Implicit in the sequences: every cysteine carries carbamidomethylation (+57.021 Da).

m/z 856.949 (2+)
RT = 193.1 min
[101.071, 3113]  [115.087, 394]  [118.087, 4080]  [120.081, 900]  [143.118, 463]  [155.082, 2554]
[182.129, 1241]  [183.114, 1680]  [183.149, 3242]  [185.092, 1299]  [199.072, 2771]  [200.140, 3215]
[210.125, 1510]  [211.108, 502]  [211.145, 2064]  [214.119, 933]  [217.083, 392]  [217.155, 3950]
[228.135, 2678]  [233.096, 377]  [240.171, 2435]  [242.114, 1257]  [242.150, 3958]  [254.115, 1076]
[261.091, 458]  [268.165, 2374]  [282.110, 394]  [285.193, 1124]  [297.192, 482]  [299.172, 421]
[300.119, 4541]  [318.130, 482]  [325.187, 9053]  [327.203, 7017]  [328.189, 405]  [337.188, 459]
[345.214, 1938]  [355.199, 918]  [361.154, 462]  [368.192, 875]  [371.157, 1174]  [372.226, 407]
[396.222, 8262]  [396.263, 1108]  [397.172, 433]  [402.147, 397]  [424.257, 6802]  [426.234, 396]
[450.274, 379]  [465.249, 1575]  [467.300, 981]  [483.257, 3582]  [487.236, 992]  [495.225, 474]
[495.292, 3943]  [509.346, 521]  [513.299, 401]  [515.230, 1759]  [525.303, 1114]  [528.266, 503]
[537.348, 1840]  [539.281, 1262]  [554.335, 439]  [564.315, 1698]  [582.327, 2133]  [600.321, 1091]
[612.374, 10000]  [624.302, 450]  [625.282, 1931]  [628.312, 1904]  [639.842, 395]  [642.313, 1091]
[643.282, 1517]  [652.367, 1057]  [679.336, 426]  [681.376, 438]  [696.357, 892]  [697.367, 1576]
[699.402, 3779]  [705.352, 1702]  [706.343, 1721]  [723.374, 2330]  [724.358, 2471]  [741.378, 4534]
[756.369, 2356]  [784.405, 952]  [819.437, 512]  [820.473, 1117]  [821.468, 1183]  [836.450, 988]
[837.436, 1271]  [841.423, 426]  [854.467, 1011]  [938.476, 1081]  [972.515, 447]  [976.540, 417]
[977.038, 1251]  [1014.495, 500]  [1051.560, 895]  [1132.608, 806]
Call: DTTPLNVLCSPGIQVV
Probability correct: 0.99
Lower-ranked matches: none in contention
Chemical formula: C74H125N19O25S; Matched intensity: 56%; Bonds covered: 11 of 15; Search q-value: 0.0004; Protein's organism: Homo sapiens; Peptide ends: one end was not made by the enzyme
Peak annotations:
- 101.071: immonium Q
- 118.087: y1
- 199.072: b2-H2O
- 217.083: b2
- 217.155: y2
- 242.114: internal SPG
- 268.165: internal PGI
- 299.172: internal GIQ
- 300.119: b3-H2O
- 318.130: b3
- 325.187: internal PLN
- 327.203: y3-H2O
- 328.189: y3-NH3
- 345.214: y3
- 355.199: internal SPGI
- 361.154: internal LCS
- 396.222: internal PGIQ
- 397.172: b4-H2O
- 402.147: internal CSPG
- 424.257: internal PLNV
- 426.234: internal TPLN
- 487.236: internal NVLC
- 495.292: internal PGIQV
- 528.266: b5
- 612.374: y6
- 624.302: b6-H2O
- 625.282: b6-NH3
- 642.313: b6
- 697.367: internal PLNVLC
- 699.402: y7
- 723.374: b7-H2O
- 724.358: b7-NH3
- 741.378: b7
- 836.450: b8-H2O
- 837.436: b8-NH3
- 841.423: y8-H2O
- 854.467: b8
- 972.515: y9
- 1014.495: b9

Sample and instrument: Species of origin: Homo sapiens. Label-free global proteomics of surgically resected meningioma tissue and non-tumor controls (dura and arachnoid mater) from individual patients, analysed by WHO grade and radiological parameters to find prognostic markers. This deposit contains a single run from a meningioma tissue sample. Experimental condition: material: brain tumor tissue; clinical group: meningioma. Cleaved with trypsin. Instrument and fragmentation method: Q Exactive, HCD.